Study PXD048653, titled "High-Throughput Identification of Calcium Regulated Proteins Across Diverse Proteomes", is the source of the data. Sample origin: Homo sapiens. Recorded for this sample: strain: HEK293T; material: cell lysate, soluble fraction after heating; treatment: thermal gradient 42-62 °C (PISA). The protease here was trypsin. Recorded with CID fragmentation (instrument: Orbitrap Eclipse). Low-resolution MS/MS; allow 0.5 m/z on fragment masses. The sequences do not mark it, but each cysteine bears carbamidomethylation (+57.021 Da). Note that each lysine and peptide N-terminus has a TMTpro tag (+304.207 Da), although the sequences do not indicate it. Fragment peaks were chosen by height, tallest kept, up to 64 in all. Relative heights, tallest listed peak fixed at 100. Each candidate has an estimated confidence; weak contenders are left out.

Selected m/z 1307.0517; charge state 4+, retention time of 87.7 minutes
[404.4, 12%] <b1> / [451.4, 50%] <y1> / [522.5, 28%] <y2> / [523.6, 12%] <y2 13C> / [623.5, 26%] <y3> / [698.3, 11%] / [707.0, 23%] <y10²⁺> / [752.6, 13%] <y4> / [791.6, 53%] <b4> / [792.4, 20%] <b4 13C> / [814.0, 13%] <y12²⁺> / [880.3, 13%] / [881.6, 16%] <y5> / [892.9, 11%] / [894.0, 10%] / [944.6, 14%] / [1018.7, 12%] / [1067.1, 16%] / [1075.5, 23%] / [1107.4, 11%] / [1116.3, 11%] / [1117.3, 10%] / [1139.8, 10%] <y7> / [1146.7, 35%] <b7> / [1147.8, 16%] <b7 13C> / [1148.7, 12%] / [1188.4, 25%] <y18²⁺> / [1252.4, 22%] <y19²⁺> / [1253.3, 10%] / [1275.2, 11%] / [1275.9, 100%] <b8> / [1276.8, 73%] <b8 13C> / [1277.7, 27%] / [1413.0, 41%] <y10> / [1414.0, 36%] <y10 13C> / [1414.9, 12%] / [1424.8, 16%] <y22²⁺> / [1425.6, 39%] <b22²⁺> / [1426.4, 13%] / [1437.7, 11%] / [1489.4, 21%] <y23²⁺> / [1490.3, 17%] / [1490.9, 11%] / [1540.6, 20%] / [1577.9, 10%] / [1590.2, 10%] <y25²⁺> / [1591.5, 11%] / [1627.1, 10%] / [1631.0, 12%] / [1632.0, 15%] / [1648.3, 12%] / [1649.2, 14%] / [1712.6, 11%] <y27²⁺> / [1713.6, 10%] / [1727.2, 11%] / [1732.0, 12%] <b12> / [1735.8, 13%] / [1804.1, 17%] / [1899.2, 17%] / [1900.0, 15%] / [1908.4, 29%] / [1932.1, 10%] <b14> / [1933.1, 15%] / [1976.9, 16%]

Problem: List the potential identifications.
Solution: VEEEPEEEPEETAEDTTEDTEQDEDEEMDVGTDEEEETAK
P(correct): 0.99